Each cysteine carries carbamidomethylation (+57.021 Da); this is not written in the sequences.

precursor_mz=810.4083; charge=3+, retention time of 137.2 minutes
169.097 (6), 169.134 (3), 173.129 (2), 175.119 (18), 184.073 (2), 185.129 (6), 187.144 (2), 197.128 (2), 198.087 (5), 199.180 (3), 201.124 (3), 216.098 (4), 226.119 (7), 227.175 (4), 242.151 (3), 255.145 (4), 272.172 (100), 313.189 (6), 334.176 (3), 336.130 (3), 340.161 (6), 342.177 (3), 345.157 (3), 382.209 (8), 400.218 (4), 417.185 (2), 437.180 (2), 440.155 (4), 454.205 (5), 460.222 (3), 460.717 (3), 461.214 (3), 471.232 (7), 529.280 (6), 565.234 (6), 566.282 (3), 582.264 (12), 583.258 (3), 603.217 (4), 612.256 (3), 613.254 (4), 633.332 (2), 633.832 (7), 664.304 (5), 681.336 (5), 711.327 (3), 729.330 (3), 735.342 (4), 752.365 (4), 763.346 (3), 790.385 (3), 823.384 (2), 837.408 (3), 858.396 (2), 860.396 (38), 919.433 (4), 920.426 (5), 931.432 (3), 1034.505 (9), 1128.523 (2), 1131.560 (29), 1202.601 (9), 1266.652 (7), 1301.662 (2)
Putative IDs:
1) AIQSFPQNNQVAPPFQQFDPR (0.99)
Modified residues: none
Elemental formula: C110H161N31O32
Theoretical neutral mass: 2428.1924 Da
Precursor mass error: +4.4 ppm
Intensity explained: 65%
Backbone bonds with an ion: 10 of 20
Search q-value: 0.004
Protein: CCCH-type zinc finger protein oma-1 (oma-1, G5EC86)
Taxon: Caenorhabditis elegans
Precursor neutral mass: 2428.203 Da
Annotation:
m/z 175.119: y1
m/z 272.172: y2
m/z 790.385: y6
m/z 1034.505: y8
m/z 1131.560: y9
m/z 566.282: y9++
m/z 1202.601: y10
m/z 1301.662: y11
m/z 185.129: b2
m/z 313.189: b3
m/z 400.218: b4
m/z 255.145: y2-NH3
m/z 919.433: y7-H2O
m/z 920.426: y7-NH3
m/z 460.222: y7-H2O++
m/z 460.717: y7-NH3++
m/z 382.209: b4-H2O
m/z 529.280: b5-H2O
m/z 169.097: internal AP
m/z 198.087: internal QS-H2O
m/z 216.098: internal QS
m/z 226.119: internal PQ
m/z 242.151: internal IQ
m/z 340.161: internal PQN
m/z 342.177: internal NQV
m/z 454.205: internal PQNN
m/z 582.264: internal PQNNQ
m/z 681.336: internal PQNNQV
m/z 763.346: internal PFQQFD
m/z 461.214: y7-NH3++ 13C

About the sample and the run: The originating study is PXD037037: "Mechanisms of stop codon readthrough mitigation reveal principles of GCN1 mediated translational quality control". Organisms in this study: Caenorhabditis elegans and Homo sapiens. Peptides were generated by digestion with trypsin. The instrument in this experiment was Q Exactive HF; ions were fragmented by HCD.